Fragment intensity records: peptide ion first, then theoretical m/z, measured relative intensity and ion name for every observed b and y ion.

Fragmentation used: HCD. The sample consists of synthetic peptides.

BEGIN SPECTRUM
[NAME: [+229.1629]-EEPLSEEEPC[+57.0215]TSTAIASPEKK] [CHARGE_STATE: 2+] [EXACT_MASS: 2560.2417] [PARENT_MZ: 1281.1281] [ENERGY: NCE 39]
359.213:609 = b(1)
488.255:999 = b(2)
585.308:240 = b(3)
698.392:330 = b(4)
785.424:190 = b(5)
914.467:260 = b(6)
1043.509:310 = b(7)
1172.552:490 = b(8)
1269.605:10 = b(9)
1292.651:10 = y(12)
1389.704:190 = y(13)
1429.635:20 = b(10)
1518.747:30 = y(14)
1530.683:20 = b(11)
1617.715:30 = b(12)
1647.789:20 = y(15)
END SPECTRUM

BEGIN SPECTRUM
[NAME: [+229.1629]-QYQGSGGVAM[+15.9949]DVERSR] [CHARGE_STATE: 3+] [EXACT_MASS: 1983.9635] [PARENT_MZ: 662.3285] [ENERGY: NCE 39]
175.119:190 = y(1)
209.630:360 = y(3)^2
262.151:110 = y(2)
274.151:30 = y(4)^2
323.685:999 = y(5)^2
358.229:340 = b(1)
381.199:130 = y(6)^2
418.252:60 = y(3)
521.292:200 = b(2)
547.295:30 = y(4)
568.280:10 = y(10)^2
596.791:10 = y(11)^2
646.363:150 = y(5)
649.351:200 = b(3)
668.817:20 = y(13)^2
706.372:130 = b(4)
732.847:20 = y(14)^2
761.390:60 = y(6)
793.404:90 = b(5)
814.378:60 = y(15)^2
850.426:80 = b(6)
862.417:10 = b(14)^2
905.933:30 = b(15)^2
907.447:470 = b(7)
1006.516:130 = b(8)
1077.553:40 = b(9)
1339.615:10 = b(11)
END SPECTRUM

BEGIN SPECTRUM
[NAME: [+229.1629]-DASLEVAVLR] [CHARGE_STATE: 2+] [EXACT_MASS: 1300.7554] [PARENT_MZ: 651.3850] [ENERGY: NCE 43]
175.119:709 = y(1)
288.203:80 = y(2)
345.197:340 = b(1)
387.271:40 = y(3)
416.234:130 = b(2)
458.309:60 = y(4)
503.266:300 = b(3)
557.377:250 = y(5)
616.350:290 = b(4)
686.420:60 = y(6)
745.393:999 = b(5)
799.504:50 = y(7)
844.461:380 = b(6)
886.536:80 = y(8)
915.498:420 = b(7)
957.573:380 = y(9)
1014.567:60 = b(8)
END SPECTRUM